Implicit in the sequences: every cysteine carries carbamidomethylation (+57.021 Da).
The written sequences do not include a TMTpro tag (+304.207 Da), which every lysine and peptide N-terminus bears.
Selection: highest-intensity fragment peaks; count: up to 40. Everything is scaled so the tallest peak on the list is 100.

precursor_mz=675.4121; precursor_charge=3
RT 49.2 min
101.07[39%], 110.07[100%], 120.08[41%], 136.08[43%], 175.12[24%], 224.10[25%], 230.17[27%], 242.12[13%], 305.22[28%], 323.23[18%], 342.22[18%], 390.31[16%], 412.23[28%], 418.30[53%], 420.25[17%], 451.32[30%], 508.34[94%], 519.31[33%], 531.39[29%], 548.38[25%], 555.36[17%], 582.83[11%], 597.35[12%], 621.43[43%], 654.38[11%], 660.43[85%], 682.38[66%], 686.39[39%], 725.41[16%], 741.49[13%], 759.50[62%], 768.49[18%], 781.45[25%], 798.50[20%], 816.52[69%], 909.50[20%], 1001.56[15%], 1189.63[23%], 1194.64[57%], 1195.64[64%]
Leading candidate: LIEVGPSGAQFLGK
Estimated probability: 99%
Mods: only the fixed ones; Chemical formula: C81[13C]14H156N18[15N]4O25; Calculated mass: 2023.1963 Da; Intensity explained: 49%; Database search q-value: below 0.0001; Organism: Mus musculus; Neutral mass: 2023.214 Da
Peak labels:
101.07	Imm-Q
120.08	Imm-F
224.10	int(GPS-H2O)
242.12	int(GPS)
305.22	tag ion
390.31	a1
418.30	b1
451.32	y1
508.34	y2
531.39	b2
621.43	y3
660.43	b3
741.49	b4-H2O
759.50	b4
768.49	y4
798.50	b5-H2O
816.52	b5
Looks chimeric with: DVYVQLYLQHLTAR (3+, m/z 675.05): y1 175.12, b2 519.31, y5 597.35, b3 682.38, y6 725.41, b4 781.45, b5 909.50, y8 1001.56

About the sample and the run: Material from Mus musculus was analysed. Sample details: material: medial prefrontal cortex. The peptides come from proteins digested with trypsin. Instrument used: Orbitrap Fusion Lumos.